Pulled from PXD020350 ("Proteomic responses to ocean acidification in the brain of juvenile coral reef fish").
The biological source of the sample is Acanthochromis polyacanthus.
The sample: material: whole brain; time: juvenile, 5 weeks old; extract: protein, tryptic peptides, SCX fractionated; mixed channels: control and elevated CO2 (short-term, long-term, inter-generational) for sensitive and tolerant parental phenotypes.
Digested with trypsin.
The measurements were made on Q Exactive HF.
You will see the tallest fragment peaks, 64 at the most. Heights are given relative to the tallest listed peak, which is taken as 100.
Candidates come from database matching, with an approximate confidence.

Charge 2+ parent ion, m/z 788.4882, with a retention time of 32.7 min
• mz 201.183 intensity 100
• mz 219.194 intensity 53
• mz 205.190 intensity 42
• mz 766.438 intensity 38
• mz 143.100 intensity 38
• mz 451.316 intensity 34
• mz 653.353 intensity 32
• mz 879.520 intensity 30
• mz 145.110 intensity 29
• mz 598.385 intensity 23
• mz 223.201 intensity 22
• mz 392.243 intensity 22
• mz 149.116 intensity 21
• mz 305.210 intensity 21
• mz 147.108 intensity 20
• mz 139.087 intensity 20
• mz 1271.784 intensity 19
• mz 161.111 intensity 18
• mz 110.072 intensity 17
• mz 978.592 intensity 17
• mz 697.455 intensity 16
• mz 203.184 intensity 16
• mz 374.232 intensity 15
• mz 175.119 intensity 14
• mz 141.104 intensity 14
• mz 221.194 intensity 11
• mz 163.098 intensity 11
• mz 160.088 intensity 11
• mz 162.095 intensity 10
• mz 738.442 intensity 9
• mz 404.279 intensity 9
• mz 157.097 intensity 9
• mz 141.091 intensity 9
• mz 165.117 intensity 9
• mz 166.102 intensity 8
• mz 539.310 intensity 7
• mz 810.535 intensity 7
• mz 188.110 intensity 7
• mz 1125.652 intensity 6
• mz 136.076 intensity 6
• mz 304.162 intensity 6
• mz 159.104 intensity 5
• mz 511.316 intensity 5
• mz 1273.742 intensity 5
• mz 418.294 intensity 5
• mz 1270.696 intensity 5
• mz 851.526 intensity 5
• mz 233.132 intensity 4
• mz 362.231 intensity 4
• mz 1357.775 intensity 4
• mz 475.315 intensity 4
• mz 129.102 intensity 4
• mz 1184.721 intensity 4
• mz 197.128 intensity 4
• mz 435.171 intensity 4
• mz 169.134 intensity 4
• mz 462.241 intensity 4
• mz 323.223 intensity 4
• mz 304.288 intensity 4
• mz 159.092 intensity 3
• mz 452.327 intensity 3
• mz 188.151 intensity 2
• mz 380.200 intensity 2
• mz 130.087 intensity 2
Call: [+304.2054]-SFNLIVFK[+304.2054]
Estimated probability: 99%
Theoretical neutral mass: 1574.9646 Da; Precursor mass error: -1.7 ppm; Matched intensity: 30%; Backbone bonds with an ion: 7 of 7; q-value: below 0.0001; Precursor neutral mass: 1574.962 Da; Order taken from the database: none
Peak annotations: 451.316 is y1; 598.385 is y2; 697.455 is y3; 810.535 is y4; 1184.721 is y7; 392.243 is b1; 539.310 is b2; 653.353 is b3; 766.438 is b4; 879.520 is b5; 978.592 is b6; 1125.652 is b7; 511.316 is a2; 738.442 is a4; 851.526 is a5; 305.210 is cleaved tag